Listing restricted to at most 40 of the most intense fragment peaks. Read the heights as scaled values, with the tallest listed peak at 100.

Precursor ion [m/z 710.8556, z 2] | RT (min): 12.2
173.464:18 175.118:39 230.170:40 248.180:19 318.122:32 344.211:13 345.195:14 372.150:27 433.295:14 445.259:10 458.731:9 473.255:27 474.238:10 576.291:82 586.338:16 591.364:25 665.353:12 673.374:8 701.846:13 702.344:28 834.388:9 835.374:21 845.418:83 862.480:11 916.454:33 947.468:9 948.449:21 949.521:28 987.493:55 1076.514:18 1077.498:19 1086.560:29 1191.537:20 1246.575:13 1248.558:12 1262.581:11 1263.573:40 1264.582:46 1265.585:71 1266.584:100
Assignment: [+229.1629]-NELSGN[+0.9840]AAVC[+57.0215]R
Probability: 99%
Modified residues: a TMT 6/10/11-plex tag on the N-terminus, deamidation on N6 and carbamidomethylation on C10
Precursor mass error: -0.9 ppm
Share of listed intensity explained: 51%
Bonds covered: 9 of 10
Observed mass: 1419.697 Da
Fragment ions:
845.418: b6+
576.291: y5+
987.493: b8+
230.170: intact tag
175.118: y1+
916.454: b7+
318.122: y2-NH3+
1086.560: b9+
702.344: precursor-NH3++
473.255: b2+
835.374: y8+
948.449: y9+
1077.498: y10+
586.338: b3+
701.846: precursor-H2O++
344.211: b1+
445.259: a2+
673.374: b4+

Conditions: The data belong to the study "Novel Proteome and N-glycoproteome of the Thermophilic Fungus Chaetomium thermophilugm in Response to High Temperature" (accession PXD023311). The material is from Thermochaetoides thermophila. Recorded for this sample: strain: CGMCC 3.17990; material: mycelium; medium: CCM medium; time: 3 days growth; temperature: 30, 50 and 55 °C mixed in one TMT set; fraction: 5. Cleavage enzyme: trypsin. Mass spectrometer Q Exactive Plus, fragmentation HCD.